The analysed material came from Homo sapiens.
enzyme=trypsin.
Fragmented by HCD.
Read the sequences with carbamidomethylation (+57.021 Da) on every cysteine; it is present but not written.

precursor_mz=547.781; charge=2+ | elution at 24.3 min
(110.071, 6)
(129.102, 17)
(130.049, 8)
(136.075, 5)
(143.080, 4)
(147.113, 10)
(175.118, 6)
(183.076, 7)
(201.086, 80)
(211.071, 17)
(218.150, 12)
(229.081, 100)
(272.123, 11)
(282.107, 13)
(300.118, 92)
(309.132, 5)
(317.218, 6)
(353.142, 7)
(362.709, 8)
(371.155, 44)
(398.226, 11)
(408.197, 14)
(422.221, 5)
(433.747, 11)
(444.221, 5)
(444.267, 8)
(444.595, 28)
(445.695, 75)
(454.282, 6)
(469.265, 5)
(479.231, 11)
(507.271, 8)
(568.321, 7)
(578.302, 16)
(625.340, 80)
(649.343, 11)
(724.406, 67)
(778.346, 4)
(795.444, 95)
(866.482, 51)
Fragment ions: y1 = 147.113 | y2 = 218.150 | y3 = 317.218 | y4 = 454.282 | y5 = 568.321 | y6 = 625.340 | y7 = 724.406 | y7^2+ = 362.709 | y8 = 795.444 | y8^2+ = 398.226 | y9 = 866.482 | y9^2+ = 433.747 | y10^2+ = 469.265 | b2 = 229.081 | b3 = 300.118 | b4 = 371.155 | b8 = 778.346 | y1-18 = 129.102 | b2-18 = 211.071 | b3-18 = 282.107 | b4-18 = 353.142 | a1 = 130.049 | a2 = 201.086 | a3 = 272.123 | AA internal = 143.080 | GNH internal = 309.132 | VGNH internal = 408.197 | Imm-H = 110.071
Peptide matches:
- (ac)-DAAAVGNHVAK 99%
Modifications: acetylation on the N-terminus
Chemical formula: C46H75N15O16
Share of listed intensity explained: 81%
Bonds covered: 10 of 10
Observed mass: 1093.547 Da
Residues whose order the peaks leave open: none